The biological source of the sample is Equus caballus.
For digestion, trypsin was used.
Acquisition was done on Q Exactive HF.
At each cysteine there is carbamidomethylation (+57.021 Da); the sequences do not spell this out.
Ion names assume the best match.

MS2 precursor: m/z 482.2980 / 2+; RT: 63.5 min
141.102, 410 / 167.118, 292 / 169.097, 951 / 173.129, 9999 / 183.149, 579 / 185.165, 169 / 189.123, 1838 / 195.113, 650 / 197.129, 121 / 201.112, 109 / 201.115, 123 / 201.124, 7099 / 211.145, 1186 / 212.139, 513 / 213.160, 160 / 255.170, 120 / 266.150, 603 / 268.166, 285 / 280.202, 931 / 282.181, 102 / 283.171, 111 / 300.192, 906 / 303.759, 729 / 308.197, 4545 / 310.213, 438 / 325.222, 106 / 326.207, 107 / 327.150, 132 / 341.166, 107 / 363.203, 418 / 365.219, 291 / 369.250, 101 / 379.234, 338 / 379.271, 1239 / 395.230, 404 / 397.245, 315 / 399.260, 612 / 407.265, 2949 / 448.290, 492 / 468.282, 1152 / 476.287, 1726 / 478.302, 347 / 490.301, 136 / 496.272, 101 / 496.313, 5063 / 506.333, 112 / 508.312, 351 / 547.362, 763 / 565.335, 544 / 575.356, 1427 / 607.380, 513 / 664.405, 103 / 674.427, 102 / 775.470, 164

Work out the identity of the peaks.
141.102  PA-CO internal
167.118  PP-CO internal
169.097  PA internal
173.129  a2
183.149  PL-CO internal
185.165  IV-CO internal
189.123  y2
195.113  PP internal
197.129  VP internal
201.124  b2
211.145  PL internal
213.160  IV internal
266.150  PAP internal
268.166  VPA internal
282.181  b3-H2O
300.192  b3
308.197  PPL internal
310.213  IVP internal
363.203  PAPP internal
365.219  VPAP internal
369.250  a4
379.234  b4-H2O
397.245  b4
399.260  y4
407.265  PPLV internal
468.282  b5
476.287  PAPPL internal
496.313  y5
565.335  b6
575.356  PAPPLV internal
664.405  y7
775.470  b8

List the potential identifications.
SIVPAPPLVA 99%

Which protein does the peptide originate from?
Serotransferrin (TF, P27425), residues 45 to 54; number of other genes with the same peptide: 1.

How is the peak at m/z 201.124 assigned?
Identity of m/z 201.124: b2 - the first 2 residues (SI), charge 1+.

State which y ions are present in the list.
y2, y4, y5 and y7.

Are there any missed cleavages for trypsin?
Missed sites: 0.